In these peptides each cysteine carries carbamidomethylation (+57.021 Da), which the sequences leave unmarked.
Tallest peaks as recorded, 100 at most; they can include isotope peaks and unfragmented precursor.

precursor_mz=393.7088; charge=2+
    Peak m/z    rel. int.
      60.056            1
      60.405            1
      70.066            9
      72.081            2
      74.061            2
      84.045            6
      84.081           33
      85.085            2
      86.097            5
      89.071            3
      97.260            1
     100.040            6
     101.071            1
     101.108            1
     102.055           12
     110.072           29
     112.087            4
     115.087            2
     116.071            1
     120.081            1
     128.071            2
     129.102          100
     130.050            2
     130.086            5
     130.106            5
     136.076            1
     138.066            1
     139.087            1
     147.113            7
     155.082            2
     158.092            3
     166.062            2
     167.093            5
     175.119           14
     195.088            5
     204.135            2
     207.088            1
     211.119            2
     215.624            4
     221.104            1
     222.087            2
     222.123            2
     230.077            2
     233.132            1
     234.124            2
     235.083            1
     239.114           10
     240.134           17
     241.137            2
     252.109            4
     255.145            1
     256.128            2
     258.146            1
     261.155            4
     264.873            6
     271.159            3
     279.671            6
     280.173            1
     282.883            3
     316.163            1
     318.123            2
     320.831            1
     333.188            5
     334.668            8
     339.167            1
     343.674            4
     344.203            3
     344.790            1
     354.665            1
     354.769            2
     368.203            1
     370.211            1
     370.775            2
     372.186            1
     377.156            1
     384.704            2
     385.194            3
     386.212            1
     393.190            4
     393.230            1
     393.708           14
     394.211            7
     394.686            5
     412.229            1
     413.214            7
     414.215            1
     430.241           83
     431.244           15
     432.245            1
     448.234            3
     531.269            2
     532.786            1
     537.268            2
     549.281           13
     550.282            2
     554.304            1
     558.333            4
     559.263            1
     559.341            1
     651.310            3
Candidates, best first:
1. (ac)-GEKPGTR	0.99
Mods: acetylation on the N-terminus
Precursor mass error: -0.2 ppm
Intensity explained: 44%
Bonds covered: 6 of 6
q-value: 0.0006
Source protein: Beta-arrestin-2 (ARRB2, P32121)
Observed mass: 785.403 Da
Residues whose order the peaks leave open: none
Fragment ions:
imm(P) 70.066
imm(T) 74.061
imm(E-H2O) 84.045
imm(K-NH3) 84.081
imm(K-NH3) isotope 85.085
b1 100.040
imm(K) 101.108
imm(E) 102.055
imm(R-NH3) 112.087
y1-NH3 158.092
y1 175.119
y4 2+ 215.624
b5 2+ 256.128
y5-NH3 2+ 271.159
y5 2+ 279.671
y5 2+ isotope 280.173
y3-NH3 316.163
y3 333.188
b3-H2O 339.167
precursor-H2O 2+ 384.704
precursor-NH3 2+ 385.194
precursor 2+ 393.708
precursor 2+ isotope 394.211
y4-H2O 412.229
y4-NH3 413.214
y4-NH3 isotope 414.215
y4 430.241
y4 isotope 431.244
y4 2nd isotope 432.245
y5 558.333
y5 isotope 559.341

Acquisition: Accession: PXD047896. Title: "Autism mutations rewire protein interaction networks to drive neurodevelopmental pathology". Species sampled: Homo sapiens. Conditions of this sample: method: Orbitrap Fusion Lumos, label-free. Digested with trypsin. Fragmentation by HCD.